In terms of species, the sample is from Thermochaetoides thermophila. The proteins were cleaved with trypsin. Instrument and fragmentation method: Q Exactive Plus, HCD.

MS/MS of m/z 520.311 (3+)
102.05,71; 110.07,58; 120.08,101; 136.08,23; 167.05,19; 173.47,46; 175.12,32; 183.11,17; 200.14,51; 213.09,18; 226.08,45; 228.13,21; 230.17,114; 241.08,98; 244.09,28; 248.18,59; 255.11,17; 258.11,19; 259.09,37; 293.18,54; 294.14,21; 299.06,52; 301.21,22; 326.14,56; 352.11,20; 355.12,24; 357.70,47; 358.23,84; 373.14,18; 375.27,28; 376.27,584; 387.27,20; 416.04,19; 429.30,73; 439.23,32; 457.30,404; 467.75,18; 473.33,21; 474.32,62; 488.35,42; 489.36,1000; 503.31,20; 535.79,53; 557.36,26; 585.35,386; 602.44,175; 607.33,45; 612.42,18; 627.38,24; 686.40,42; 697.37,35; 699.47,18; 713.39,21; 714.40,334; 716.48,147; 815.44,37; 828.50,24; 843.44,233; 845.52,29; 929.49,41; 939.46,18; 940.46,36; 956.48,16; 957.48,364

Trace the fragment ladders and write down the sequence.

The uncharged mass of the precursor at m/z 520.311 (3+) is 1557.911 Da.

y ions: C-terminus first, starting mass water plus a proton (19.018):
y1 376.27: +357.25 = K(+229.16)
y2 489.36: +113.09 = L/I
y3 602.44: +113.08 = L/I
y4 716.48: +114.04 = N
y5 845.52: +129.04 = E
Gap between the last y ion and the whole peptide (MH+): 713.40 = a gap (residues unknown)

b ions, from the N-terminus, starting at a proton (1.007):
b1 301.21: +300.20 = A with the terminal +229.16
b2 358.23: +57.02 = G
b3 457.30: +99.07 = V
b4 585.35: +128.05 = Q
b5 714.40: +129.05 = E
b6 843.44: +129.04 = E
b7 957.48: +114.04 = N
From: last b ion; to: whole peptide (MH+ - H2O); difference: 583.43 = a gap (residues unknown)

Match = [+229.1629]-AGVQEENILK[+229.1629], mass (calc.) = 1557.913 Da. The mass differences alone cannot distinguish L from I.

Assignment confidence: 99%
Annotated peaks:
489.36,y2
376.27,y1
457.30,b3
585.35,b4
957.48,b7
714.40,b5
843.44,b6
602.44,y3
716.48,y4
230.17,whole tag
241.08,internal-EE-H2O
358.23,b2
429.30,a3
102.05,immonium E
200.14,internal-VQ-CO
226.08,internal-EN-H2O
686.40,a5
929.49,a7
815.44,a6
259.09,internal-EE
940.46,b7-NH3
697.37,b5-NH3
845.52,y5
244.09,internal-EN
557.36,a4
355.12,internal-EEN-H2O
828.50,y5-NH3
301.21,b1
228.13,internal-VQ
258.11,internal-QE
373.14,internal-EEN